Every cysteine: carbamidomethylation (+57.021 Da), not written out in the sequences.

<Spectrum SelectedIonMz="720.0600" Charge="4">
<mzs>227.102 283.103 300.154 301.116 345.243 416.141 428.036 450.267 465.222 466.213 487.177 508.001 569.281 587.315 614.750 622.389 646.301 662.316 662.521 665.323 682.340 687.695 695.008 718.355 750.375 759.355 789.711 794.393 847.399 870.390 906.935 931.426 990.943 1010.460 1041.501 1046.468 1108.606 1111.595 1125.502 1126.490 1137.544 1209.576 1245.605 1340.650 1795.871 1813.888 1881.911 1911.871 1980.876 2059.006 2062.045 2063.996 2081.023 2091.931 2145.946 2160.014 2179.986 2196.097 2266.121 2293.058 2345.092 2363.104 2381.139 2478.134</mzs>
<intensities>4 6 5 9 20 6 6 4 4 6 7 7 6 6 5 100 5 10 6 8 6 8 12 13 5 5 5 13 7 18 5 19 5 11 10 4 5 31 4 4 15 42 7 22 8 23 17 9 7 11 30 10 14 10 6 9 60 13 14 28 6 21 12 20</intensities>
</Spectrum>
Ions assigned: 587.315: y5, 718.355: y6 +M, 847.399: y7 +E, 1010.460: y8 +Y, 1125.502: y9 +D, 1911.871: y15, 301.116: b3 +DGQ, 416.141: b4 +D, 487.177: b5 +A, 794.393: y13-H3PO4++, 1813.888: y15-H3PO4, 1980.876: y16-H3PO4, 990.943: y16-H3PO4++, 2179.986: y18-H3PO4, 2293.058: y19-H3PO4, 283.103: b3-H2O, 300.154: int(DAI)
Proposed peptide: DGQDAIAQS(+79.97)PEK(+4.03)ES(+79.97)K(+4.03)DYEMNANHK(+4.03) (0.99)
Modifications: phosphorylation on S9, a SILAC label on K12, phosphorylation on S14, a SILAC label on K15 and a SILAC label on K24; Elemental formula: C111H163[2H]12N33O50P2S; Calculated monoisotopic mass: 2876.2115 Da; Explained intensity: 26%; Bond coverage: 9 of 23; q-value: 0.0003; Organism: Homo sapiens; Order not fixed by the main ion series: D1-Q3, I6-S9, P10-K15, N20-K24

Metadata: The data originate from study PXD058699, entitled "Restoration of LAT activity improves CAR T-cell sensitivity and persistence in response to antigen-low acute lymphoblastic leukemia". The biological material was derived from Homo sapiens. Digestion enzyme: trypsin. Instrument = Q Exactive HF-X. Note that fragments of known charge are reported as if singly charged.